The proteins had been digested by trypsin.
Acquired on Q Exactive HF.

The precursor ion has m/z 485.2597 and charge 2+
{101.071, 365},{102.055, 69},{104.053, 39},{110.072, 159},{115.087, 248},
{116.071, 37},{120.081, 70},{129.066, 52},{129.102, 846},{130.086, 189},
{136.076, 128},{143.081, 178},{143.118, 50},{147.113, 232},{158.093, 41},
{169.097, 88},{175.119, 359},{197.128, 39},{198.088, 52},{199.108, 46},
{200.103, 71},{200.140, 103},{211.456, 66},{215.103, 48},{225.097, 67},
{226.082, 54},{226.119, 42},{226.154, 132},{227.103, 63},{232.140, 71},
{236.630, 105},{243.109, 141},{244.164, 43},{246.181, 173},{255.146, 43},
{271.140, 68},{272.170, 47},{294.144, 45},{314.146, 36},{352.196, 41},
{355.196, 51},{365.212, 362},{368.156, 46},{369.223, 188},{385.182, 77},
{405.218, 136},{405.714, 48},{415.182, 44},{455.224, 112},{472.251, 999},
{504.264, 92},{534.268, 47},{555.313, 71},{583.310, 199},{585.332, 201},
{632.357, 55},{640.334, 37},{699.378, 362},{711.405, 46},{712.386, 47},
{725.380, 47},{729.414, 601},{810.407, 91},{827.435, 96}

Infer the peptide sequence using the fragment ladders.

In neutral form, the 2+ precursor at m/z 485.2597 has a mass of 968.505 Da.

With water plus a proton (19.018) as the starting point, the y ladder from the C-terminus reads:
y1 175.119: +156.101 = R
y? 472.251: +297.132 = a stretch that the mass alone does not identify
y? 585.332: +113.081 = L/I
y? 699.378: +114.046 = N
y? 827.435: +128.057 = Q
Last y -> MH+ (whole peptide): 142.08 = tentatively A + A

b-ion ladder, read starting at the N-terminus, from a single proton (1.007):
b2 143.081: +142.074 = tentatively A + A
b3 271.140: +128.059 = Q
b4 385.182: +114.042 = N

Sequence with mass gaps: [142.074 Da]QNL[297.132 Da]R. Any L could be I.

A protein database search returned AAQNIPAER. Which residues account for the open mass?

AA accounts for the 142.074 gap (calc. 142.074).
PAE accounts for the 297.132 gap (calc. 297.132).
Total: 968.504 Da calculated, 968.505 Da from the precursor.

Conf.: very strong, 99%
Marked peaks:
  175.119 y1
  472.251 y4
  236.630 y4^2+
  585.332 y5
  699.378 y6
  827.435 y7
  143.081 b2
  271.140 b3
  385.182 b4
  158.093 y1-NH3
  455.224 y4-NH3
  810.407 y7-NH3
  405.218 y7-H2O^2+
  368.156 b4-NH3
  115.087 a2
  314.146 int. AQN
  101.071 imm(Q)
  102.055 imm(E)
Probably mixed in: AGIPKEEVK, charge 2, m/z 485.78; its peaks: b2 129.066, y1 147.113, y2 246.181, y4 504.264, y5 632.357, b7 725.380, y6 729.414